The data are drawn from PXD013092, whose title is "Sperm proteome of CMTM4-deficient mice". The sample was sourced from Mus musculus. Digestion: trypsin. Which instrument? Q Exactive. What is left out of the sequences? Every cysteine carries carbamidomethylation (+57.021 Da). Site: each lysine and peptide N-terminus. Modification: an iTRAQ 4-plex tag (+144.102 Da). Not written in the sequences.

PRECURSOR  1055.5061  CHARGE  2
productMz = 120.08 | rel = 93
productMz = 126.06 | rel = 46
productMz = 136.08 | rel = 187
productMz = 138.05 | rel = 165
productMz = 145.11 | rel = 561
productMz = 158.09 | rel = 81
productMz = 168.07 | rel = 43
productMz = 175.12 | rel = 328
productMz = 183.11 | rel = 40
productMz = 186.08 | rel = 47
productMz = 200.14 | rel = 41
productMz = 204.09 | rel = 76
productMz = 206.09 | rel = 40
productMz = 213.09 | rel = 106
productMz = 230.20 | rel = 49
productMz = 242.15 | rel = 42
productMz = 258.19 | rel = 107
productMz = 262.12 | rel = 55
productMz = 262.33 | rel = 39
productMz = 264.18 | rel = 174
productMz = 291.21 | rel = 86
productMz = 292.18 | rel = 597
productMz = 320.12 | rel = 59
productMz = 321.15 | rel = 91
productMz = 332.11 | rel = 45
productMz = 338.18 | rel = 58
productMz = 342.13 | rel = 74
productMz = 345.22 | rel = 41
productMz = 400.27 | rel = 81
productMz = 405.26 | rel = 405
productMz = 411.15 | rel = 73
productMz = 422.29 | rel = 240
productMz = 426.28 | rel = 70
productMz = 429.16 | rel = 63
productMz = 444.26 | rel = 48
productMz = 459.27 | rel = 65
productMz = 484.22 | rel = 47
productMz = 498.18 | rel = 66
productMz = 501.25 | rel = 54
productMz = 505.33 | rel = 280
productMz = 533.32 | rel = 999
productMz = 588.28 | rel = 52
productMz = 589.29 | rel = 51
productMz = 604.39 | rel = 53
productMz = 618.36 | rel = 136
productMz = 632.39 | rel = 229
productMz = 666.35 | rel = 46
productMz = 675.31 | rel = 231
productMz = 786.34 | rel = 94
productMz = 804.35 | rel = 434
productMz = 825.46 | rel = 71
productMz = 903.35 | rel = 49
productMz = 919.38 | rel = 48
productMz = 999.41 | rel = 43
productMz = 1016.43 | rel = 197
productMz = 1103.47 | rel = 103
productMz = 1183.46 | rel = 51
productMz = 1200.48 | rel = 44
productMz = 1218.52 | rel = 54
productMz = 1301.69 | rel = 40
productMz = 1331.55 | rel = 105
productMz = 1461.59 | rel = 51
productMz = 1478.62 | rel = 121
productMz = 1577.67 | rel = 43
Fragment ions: 175.12 y1 +R | 338.18 y2 +Y | 501.25 y3 +Y | 588.28 y4 +S | 675.31 y5 +S | 804.35 y6 +E | 919.38 y7 +D | 1016.43 y8 +P | 1103.47 y9 +S | 1331.55 y11 +NN | 1478.62 y12 +F | 1577.67 y13 +V | 292.18 b1 +F | 405.26 b2 +L | 533.32 b3 +Q | 632.39 b4 +V | 158.09 y1-NH3 | 321.15 y2-NH3 | 484.22 y3-NH3 | 786.34 y6-H2O | 999.41 y8-NH3 | 1200.48 y10-NH3 | 1461.59 y12-NH3 | 264.18 a1 | 505.33 a3 | 604.39 a4 | 213.09 int. PD | 242.15 int. LQ | 262.12 int. FN | 332.11 int. DES | 342.13 int. PDE | 429.16 int. SPDE | 120.08 immonium F | 136.08 immonium Y | 145.11 intact tag
Possible identities:
- FLQVFNNSPDESSYYR: very strong, 99%
Modified residues: only the fixed ones | Calculated mass: 2108.9925 Da | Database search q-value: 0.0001 | Observed mass: 2108.998 Da